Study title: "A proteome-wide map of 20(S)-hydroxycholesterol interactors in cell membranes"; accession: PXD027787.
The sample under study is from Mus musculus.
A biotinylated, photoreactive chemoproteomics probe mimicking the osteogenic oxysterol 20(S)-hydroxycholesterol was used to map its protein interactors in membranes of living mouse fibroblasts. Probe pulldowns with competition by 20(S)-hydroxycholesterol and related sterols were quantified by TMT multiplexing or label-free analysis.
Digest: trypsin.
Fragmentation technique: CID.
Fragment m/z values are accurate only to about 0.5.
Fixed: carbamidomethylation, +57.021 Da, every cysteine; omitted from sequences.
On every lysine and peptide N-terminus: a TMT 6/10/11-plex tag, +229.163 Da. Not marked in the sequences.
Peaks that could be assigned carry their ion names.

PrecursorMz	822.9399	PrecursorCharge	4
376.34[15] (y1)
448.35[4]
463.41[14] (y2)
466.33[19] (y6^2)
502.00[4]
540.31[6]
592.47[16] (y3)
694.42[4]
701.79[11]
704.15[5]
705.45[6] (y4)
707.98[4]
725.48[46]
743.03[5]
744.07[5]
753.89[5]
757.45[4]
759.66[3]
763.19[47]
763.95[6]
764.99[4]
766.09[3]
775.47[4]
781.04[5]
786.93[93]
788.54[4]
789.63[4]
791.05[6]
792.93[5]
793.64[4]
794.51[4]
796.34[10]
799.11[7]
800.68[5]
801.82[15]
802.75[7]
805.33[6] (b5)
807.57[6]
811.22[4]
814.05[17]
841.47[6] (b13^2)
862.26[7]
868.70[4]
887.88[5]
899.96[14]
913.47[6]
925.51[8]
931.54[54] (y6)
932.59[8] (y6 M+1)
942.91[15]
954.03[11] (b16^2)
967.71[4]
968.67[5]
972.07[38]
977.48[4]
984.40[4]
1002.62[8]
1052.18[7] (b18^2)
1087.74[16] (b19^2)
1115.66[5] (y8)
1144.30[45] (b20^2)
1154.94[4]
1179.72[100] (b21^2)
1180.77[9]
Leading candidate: SEEETSPLVTHQNPAGPVAIAPELESK
Assignment confidence: firm, 99%
Could also be: -
Calculated monoisotopic mass: 3287.7291 Da
Precursor mass error: +0.4 ppm
Bond coverage: 11 of 26
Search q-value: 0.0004
Taxon: Mus musculus